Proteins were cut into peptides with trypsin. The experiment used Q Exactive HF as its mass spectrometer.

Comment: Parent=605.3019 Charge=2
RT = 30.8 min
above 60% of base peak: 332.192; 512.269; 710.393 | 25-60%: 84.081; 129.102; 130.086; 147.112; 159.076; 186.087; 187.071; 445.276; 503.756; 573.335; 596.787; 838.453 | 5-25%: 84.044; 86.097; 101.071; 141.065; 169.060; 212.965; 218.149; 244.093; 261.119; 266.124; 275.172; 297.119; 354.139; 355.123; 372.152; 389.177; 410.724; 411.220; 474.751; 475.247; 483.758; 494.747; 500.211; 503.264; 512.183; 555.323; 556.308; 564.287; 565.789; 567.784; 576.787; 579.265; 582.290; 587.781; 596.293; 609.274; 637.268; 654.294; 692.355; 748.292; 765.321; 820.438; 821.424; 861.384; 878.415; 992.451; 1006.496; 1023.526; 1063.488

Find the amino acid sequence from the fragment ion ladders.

The neutral mass of the precursor (m/z 605.3019, 2+) is 1208.589 Da.

Take water plus a proton (19.018) as the start and read the y series from the C-terminus:
y1 147.112: +128.094 = K
y2 218.149: +71.037 = A
y3 275.172: +57.023 = G
y4 332.192: +57.020 = G
y5 445.276: +113.084 = L/I
y6 573.335: +128.059 = Q
y7 710.393: +137.058 = H
y8 838.453: +128.060 = Q
y10 1023.526: +185.073 = a gap that could be A + N, or G + Q
Subtracting the last y ion from MH+: 186.07 = a gap that could be W, or A + D, or E + G

b ladder (N-terminus first), start = proton (1.007):
b? 187.071: +186.064 = a gap that could be W, or A + D, or E + G
b? 244.093: +57.022 = G
b? 372.152: +128.059 = Q
b? 500.211: +128.059 = Q
b? 637.268: +137.057 = H
b? 765.321: +128.053 = Q
b? 878.415: +113.094 = L/I
b? 992.451: +114.036 = a gap consistent with N, or G + G
b? 1063.488: +71.037 = A
MH+ less water exceeds the last b ion by 128.10, corresponding to K

That gives [186.064]GQQHQLGGAK; these steps do not settle the rest. Read L as L or I.

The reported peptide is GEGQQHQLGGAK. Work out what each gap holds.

GE accounts for the 186.064 gap (calc. 186.064).
Whole peptide: calculated 1208.590 Da, measured 1208.589.

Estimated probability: 99%
Peak labels: y1 = 147.112 | y2 = 218.149 | y3 = 275.172 | y4 = 332.192 | y5 = 445.276 | y6 = 573.335 | y7 = 710.393 | y8 = 838.453 | y9^2 = 483.758 | y10 = 1023.526 | y10^2 = 512.269 | y11^2 = 576.787 | b2 = 187.071 | b3 = 244.093 | b4 = 372.152 | b5 = 500.211 | b6 = 637.268 | b7 = 765.321 | b8 = 878.415 | b10 = 992.451 | b11 = 1063.488 | y1-18 = 129.102 | y1-17 = 130.086 | y6-17 = 556.308 | y8-17 = 821.424 | y8-17^2 = 411.220 | y9-17^2 = 475.247 | y10-17 = 1006.496 | y10-17^2 = 503.756 | y11-18^2 = 567.784 | b2-18 = 169.060 | b4-18 = 354.139 | b4-17 = 355.123 | b7-17 = 748.292 | b8-17 = 861.384 | a2 = 159.076 | a6 = 609.274 | precursor-18^2 = 596.293 | precursor-17^2 = 596.787 | internal-GQ = 186.087 | internal-QH = 266.124 | imm(E-18) = 84.044 | imm(K-17) = 84.081 | imm(L/I) = 86.097 | imm(Q) = 101.071